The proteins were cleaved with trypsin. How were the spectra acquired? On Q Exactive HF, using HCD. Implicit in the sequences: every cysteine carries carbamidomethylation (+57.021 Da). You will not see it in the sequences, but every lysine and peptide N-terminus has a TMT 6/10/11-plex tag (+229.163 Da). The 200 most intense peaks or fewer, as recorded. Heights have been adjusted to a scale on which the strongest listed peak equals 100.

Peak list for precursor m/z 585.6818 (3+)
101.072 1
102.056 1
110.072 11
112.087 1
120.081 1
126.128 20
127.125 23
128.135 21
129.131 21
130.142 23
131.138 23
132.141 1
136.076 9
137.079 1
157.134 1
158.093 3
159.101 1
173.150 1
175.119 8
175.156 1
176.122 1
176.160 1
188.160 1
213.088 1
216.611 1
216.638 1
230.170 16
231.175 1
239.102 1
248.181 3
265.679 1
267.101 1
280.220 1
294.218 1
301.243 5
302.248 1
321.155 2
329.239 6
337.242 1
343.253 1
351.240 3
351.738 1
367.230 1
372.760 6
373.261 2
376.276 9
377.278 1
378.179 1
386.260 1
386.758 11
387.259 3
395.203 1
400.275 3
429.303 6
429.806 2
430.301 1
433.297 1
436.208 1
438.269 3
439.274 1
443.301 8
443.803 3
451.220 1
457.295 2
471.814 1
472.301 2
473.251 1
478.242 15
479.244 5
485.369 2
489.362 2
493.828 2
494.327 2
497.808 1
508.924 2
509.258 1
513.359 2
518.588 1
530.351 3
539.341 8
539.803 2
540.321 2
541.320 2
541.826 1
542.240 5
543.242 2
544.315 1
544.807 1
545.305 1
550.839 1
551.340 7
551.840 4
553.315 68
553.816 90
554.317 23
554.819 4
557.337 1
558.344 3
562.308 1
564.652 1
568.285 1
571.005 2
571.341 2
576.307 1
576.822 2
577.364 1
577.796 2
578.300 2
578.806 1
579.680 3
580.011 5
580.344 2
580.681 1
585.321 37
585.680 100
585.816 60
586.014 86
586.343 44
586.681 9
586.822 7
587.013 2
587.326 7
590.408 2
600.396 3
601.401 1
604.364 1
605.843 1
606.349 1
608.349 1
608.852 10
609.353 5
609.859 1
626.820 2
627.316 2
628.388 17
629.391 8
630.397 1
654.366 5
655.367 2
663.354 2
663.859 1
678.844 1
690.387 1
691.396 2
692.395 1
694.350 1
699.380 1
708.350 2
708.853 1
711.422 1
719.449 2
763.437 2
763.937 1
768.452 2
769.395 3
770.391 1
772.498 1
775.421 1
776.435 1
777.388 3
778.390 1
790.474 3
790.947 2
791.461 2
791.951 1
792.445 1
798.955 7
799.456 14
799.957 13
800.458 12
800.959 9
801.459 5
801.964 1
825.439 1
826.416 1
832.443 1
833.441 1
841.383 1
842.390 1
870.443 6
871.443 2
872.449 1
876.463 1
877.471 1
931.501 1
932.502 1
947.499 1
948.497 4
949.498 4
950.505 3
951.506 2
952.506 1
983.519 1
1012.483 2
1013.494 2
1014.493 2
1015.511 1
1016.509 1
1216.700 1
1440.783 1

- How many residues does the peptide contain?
  A total of 9 residues.

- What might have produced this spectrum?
  KNAITDDYK - confident, 99%

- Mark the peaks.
  y1 = 376.276, y2 = 539.341, y3 = 654.366, y4 = 769.395, y5 = 870.443, y6 = 983.519, b1²⁺ = 294.218, b2²⁺ = 351.240, b3²⁺ = 386.758, b4²⁺ = 443.301, b5²⁺ = 493.828, b6²⁺ = 551.340, b7 = 1216.700, b7²⁺ = 608.852, b8²⁺ = 690.387, precursor-H2O³⁺ = 579.680, precursor-NH3³⁺ = 580.011, precursor³⁺ = 585.680, imm(Y) = 136.076, cleaved tag = 230.170, tag reporter = 126.128, tag reporter = 127.125, tag reporter = 128.135, tag reporter = 129.131, tag reporter = 130.142, tag reporter = 131.138, tag reporter isotope = 132.141, imm(Y) isotope = 137.079, cleaved tag isotope = 231.175, b2²⁺ isotope = 351.738, y1 isotope = 377.278, b3²⁺ isotope = 387.259, b4²⁺ isotope = 443.803, b5²⁺ isotope = 494.327, b6²⁺ isotope = 551.840, precursor-NH3³⁺ isotope = 580.344, precursor-NH3³⁺ 2nd isotope = 580.681, precursor³⁺ isotope = 586.014, precursor³⁺ 2nd isotope = 586.343, precursor³⁺ 3rd isotope = 586.681, b7²⁺ isotope = 609.353, b7²⁺ 2nd isotope = 609.859, y3 isotope = 655.367, y5 isotope = 871.443, y5 2nd isotope = 872.449

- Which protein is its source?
  non-specific serine/threonine protein kinase (Mapkapk2, Q80ZF4), residues 42 to 50.

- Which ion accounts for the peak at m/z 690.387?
  The m/z 690.387 peak is b8²⁺, meaning the first 8 residues (KNAITDDY), charge 2+.